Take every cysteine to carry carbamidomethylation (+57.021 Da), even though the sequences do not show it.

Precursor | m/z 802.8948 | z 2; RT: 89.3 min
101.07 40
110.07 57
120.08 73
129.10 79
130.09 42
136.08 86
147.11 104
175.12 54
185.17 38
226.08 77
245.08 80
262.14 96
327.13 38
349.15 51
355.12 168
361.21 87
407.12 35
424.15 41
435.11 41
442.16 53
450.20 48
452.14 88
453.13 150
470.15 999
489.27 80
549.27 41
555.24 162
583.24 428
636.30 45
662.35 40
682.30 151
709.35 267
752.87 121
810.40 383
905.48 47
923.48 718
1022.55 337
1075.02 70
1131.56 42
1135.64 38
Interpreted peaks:
147.11,y1 +K
262.14,y2 +D
361.21,y3 +V
489.27,y4 +Q
709.35,y6 +GY
810.40,y7 +T
923.48,y8 +L
1022.55,y9 +V
1135.64,y10 +L
226.08,b2 +[Gln->pyro-Glu]-QN
355.12,b3 +E
470.15,b4 +D
583.24,b5 +L
682.30,b6 +V
129.10,y1-H2O
130.09,y1-NH3
905.48,y8-H2O
452.14,b4-H2O
453.13,b4-NH3
327.13,a3
442.16,a4
555.24,a5
245.08,internal-ED
349.15,internal-GYQ
450.20,internal-TGYQ
101.07,immonium Q
136.08,immonium Y
ID: [Gln->pyro-Glu]-QNEDLVLTGYQVDK, 99%
Elemental formula: C70H109N17O26
Precursor mass error: +1.3 ppm
Intensity explained: 88%
Protein match: Cystatin-A (CSTA, P01040)
Neutral mass: 1603.775 Da
Residues the ladder does not order: Q1-N2, G9-Y10

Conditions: Material from Homo sapiens was analysed. The sample: material: saliva; clinical group: healthy; fraction: 4. Fragmentation | HCD.